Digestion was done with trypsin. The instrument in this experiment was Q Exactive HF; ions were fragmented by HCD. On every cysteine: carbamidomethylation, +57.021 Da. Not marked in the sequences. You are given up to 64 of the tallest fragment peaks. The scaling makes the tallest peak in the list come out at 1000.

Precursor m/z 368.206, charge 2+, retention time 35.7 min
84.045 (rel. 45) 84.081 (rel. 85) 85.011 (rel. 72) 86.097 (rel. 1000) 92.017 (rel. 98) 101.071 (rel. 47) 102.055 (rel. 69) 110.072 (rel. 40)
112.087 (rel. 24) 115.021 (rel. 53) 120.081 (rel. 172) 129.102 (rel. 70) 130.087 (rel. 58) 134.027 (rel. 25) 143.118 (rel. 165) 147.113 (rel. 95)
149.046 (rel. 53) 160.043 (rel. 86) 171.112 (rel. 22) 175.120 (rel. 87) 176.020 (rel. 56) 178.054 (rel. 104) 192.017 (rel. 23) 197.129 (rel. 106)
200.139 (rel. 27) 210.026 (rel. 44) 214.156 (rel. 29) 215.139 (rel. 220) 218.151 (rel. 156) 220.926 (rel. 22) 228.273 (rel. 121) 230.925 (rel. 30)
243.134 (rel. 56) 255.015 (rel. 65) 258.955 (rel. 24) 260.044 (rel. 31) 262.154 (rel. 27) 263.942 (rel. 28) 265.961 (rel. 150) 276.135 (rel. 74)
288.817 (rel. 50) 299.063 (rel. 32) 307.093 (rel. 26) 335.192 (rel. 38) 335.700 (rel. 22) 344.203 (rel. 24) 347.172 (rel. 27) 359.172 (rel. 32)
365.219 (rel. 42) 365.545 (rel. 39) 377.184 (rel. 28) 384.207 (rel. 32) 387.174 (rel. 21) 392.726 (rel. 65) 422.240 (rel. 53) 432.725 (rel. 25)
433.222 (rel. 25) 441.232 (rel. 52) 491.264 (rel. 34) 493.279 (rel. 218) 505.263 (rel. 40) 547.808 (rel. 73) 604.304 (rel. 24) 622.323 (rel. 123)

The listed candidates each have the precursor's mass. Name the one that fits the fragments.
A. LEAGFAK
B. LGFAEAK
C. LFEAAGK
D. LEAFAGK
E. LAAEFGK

Chosen: A (LEAGFAK). Matched b and y ions by option: 7 for A, 4 for B, 2 for C, 5 for D and 2 for E.

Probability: 99%
Ions assigned: 84.045: immonium E-H2O; 84.081: immonium K-NH3; 86.097: immonium L/I; 102.055: immonium E; 120.081: immonium F; 129.102: y1-H2O; 130.087: y1-NH3; 147.113: y1; 200.139: y2-H2O; 215.139: a2; 218.151: y2; 243.134: b2; 276.135: int(AGF); 347.172: int(AGFA); 365.219: y3; 422.240: y4; 493.279: y5; 604.304: y6-H2O; 622.323: y6